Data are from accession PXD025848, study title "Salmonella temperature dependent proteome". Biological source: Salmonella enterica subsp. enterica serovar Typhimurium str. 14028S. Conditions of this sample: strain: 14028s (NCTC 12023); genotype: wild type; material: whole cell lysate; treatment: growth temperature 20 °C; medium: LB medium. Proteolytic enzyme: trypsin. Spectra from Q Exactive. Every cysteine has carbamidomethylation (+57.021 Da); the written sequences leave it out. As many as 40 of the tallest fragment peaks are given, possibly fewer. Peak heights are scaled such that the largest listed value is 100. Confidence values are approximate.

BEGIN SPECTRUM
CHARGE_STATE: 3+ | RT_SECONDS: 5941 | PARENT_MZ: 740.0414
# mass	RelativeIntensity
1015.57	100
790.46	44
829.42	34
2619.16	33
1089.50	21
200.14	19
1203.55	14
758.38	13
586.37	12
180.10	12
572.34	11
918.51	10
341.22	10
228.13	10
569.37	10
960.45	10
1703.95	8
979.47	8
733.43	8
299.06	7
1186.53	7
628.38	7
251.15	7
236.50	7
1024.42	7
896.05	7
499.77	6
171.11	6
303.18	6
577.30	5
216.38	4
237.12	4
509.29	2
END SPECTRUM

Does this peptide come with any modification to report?
No, there is none to report.

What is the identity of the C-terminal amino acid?
R = arginine.

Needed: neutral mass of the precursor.
Evaluating 3 × (m/z − 1.00728) gives 2217.102 Da.

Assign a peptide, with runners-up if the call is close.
{"HLAVSSYAMENPQGFGLLQR": 0.99}

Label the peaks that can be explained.
171.11,int(AV)
251.15,b(2)
303.18,y(2)
499.77,y(9)-NH3^2+
577.30,b(6)-H2O
586.37,y(5)
733.43,y(6)
758.38,b(7)
790.46,y(7)
829.42,b(8)
918.51,y(8)
960.45,b(9)
1015.57,y(9)
1089.50,b(10)
1186.53,b(11)-NH3
1203.55,b(11)

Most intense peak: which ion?
mz=1015.57; ion=y(9); description=the last 9 residues (PQGFGLLQR), charge 1+

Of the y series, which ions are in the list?
y2, y5, y6, y7, y8 and y9.

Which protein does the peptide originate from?
Glucans biosynthesis protein G (mdoG, P67557, Salmonella typhimurium), residues 296 to 315; the same sequence is also encoded elsewhere (other genes: 3).